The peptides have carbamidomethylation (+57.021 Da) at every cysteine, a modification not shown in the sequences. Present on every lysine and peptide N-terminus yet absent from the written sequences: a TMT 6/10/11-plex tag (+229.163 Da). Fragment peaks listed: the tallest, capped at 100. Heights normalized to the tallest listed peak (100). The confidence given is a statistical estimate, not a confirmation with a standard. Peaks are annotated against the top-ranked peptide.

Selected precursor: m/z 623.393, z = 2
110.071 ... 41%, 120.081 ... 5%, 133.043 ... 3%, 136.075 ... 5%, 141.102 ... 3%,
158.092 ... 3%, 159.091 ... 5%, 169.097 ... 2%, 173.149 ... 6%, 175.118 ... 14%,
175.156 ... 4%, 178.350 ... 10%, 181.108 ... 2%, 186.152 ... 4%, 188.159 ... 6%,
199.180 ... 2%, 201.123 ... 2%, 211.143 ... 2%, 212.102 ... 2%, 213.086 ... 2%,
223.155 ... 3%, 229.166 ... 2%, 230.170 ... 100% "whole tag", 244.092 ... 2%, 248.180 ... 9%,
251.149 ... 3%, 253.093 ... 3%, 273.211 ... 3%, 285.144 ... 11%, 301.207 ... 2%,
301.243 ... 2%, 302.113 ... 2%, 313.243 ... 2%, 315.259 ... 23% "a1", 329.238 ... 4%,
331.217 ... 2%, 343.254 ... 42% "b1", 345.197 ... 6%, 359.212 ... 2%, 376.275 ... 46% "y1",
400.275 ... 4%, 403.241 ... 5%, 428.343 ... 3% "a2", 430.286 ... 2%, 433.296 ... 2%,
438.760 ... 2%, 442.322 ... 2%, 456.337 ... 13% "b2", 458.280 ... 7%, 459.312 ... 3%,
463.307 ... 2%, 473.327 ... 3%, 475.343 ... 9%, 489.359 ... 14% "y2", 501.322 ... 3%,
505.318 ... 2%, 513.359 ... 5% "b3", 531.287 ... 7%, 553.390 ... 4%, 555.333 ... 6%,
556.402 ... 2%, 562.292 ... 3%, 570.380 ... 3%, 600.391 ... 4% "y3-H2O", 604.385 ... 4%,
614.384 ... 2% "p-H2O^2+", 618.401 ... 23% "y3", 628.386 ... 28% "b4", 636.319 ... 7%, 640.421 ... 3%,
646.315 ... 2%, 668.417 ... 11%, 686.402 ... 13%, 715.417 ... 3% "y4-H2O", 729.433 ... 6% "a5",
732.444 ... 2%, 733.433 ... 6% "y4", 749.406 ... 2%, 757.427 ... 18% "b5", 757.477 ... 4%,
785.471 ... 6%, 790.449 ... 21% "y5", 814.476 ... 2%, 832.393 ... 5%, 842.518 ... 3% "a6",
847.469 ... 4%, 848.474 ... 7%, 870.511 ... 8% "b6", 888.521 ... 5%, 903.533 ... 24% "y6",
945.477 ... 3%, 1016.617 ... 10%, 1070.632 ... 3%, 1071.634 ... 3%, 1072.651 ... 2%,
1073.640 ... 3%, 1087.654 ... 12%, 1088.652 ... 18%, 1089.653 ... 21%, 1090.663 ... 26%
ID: LLGDELK (near certain, 98%)
Elemental formula: C51[13C]8H102N10[15N]2O16 | Share of listed intensity explained: 48% | Backbone bonds with an ion: 6 of 6 | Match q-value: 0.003

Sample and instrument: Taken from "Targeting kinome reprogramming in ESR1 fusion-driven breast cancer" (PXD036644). Species listed for the study: Homo sapiens and Mus musculus. The digest was prepared with trypsin. Fragment spectra were generated by HCD and measured on LTQ Orbitrap.